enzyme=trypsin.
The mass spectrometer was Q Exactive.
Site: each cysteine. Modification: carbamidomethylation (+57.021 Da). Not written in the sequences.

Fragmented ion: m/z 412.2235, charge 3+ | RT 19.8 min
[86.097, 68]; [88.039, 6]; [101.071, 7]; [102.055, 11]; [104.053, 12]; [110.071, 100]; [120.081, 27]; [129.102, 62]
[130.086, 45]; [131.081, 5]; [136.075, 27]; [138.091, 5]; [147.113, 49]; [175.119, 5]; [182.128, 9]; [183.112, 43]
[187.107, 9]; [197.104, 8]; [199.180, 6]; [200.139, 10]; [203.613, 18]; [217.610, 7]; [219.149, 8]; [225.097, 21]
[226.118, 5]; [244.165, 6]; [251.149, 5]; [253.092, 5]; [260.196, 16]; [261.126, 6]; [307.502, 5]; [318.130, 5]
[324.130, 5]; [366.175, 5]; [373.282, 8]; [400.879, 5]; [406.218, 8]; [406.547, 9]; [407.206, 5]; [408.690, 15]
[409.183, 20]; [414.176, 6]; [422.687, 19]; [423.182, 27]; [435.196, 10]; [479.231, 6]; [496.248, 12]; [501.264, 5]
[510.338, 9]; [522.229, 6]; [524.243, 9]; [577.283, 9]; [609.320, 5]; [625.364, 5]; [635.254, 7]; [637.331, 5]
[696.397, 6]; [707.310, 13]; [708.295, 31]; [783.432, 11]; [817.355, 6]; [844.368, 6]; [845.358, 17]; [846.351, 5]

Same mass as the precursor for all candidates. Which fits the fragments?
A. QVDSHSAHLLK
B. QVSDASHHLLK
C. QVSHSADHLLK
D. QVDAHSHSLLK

Select C (QVSHSADHLLK).

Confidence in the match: high, 99%
Assignments: 86.097 = immonium L/I, 88.039 = immonium D, 101.071 = a1, 110.071 = immonium H, 129.102 = y1-18, 130.086 = y1-17, 147.113 = y1, 187.107 = internal VS, 197.104 = internal SH-28, 200.139 = a2, 217.610 = b4-18^2, 225.097 = internal SH, 251.149 = internal HL, 253.092 = internal DH, 260.196 = y2, 261.126 = b5-18^2, 307.502 = y8^3, 324.130 = internal ADH, 366.175 = internal DHL, 373.282 = y3, 406.218 = parent-18^3, 406.547 = parent-17^3, 422.687 = b8-18^2, 423.182 = b8-17^2, 435.196 = b4-17, 479.231 = b9-18^2, 510.338 = y4, 522.229 = b5-17, 625.364 = y5, 696.397 = y6, 707.310 = b7-18, 708.295 = b7-17, 783.432 = y7, 844.368 = b8-18, 845.358 = b8-17